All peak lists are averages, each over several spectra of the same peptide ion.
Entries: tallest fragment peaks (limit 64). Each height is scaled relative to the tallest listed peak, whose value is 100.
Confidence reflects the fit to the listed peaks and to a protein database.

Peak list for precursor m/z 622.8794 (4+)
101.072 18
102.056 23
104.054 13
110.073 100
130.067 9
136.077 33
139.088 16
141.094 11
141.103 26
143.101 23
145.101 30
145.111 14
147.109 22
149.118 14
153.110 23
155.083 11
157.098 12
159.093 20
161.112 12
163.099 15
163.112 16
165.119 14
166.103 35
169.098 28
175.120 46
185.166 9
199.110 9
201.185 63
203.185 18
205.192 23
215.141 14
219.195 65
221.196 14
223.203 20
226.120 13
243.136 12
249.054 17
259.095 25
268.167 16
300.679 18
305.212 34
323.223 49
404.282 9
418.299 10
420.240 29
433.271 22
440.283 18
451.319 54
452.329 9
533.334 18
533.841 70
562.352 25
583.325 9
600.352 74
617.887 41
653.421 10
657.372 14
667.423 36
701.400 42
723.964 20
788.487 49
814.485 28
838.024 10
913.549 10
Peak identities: y1 +R 175.120 | y5 600.352 | y5 2+ 300.679 | y6 +T 701.400 | y7 +I 814.485 | y8 +V 913.549 | b1 +(itraq8)-D 420.240 | b4 2+ +LTK(itraq8) 533.841 | b6 2+ +PA 617.887 | b7 2+ +V 667.423 | b8 2+ +L 723.964 | b9 2+ +E 788.487 | b10 2+ +V 838.024 | y5-NH3 583.325 | PAV internal 268.167 | Q immonium 101.072 | E immonium 102.056 | intact tag 305.212
Top candidate: (itraq8)-DLTK(itraq8)PAVLEVITPTQVR
Confidence in the match: confident
Also possible: none
Mods: an iTRAQ 8-plex tag on the N-terminus and an iTRAQ 8-plex tag on K4
Bond coverage: 10 of 16
Protein: Ribosomal small subunit pseudouridine synthase A (rsuA, P0AA43)
Position in protein: 159-175
Taxon: Escherichia coli
Order taken from the database: L2-K4, P5-A6, P13-V16

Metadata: The sample was obtained from Escherichia coli. Fragmentation mode: HCD.